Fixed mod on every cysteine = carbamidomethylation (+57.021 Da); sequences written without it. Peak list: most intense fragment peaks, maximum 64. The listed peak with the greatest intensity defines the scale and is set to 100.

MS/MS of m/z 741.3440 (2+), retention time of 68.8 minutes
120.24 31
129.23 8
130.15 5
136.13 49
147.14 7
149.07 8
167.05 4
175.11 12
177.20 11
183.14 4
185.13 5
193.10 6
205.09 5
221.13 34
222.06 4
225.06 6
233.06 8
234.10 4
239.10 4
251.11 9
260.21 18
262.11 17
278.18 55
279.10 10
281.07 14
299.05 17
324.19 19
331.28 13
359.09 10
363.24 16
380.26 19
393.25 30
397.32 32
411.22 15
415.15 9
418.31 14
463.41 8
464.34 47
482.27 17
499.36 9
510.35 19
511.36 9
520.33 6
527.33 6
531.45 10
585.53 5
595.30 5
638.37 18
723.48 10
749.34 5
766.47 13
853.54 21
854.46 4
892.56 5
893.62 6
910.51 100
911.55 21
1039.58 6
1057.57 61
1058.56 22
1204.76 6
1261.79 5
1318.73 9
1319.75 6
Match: YGGFFGSQQFTSR
Assignment confidence: confident
Chemical formula: C68H92N18O20
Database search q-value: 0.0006
Protein: Rhodanese domain-containing protein (FOXG_17741, A0A0J9UG34)
Order not shown by the fragments: none
Fragment ions:
175.11: y(1)
262.11: y(2)
363.24: y(3)
510.35: y(4)
638.37: y(5)
766.47: y(6)
853.54: y(7)
910.51: y(8)
1057.57: y(9)
1204.76: y(10)
1261.79: y(11)
1318.73: y(12)
221.13: b(2)
278.18: b(3)
749.34: y(6)-17
418.31: y(7)-18^2+
892.56: y(8)-18
1039.58: y(9)-18
520.33: y(9)-18^2+
260.21: b(3)-18
193.10: a(2)
397.32: a(4)
120.24: imm(F)
854.46: y(7) M+1
911.55: y(8) M+1
1058.56: y(9) M+1
1319.75: y(12) M+1

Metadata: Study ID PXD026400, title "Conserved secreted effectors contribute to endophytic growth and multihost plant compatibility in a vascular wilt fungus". Source organism: Fusarium oxysporum f. sp. lycopersici 4287. The proteins underwent trypsin digestion. The instrument used was LTQ Orbitrap Elite. Fragment tolerance: 0.5 m/z.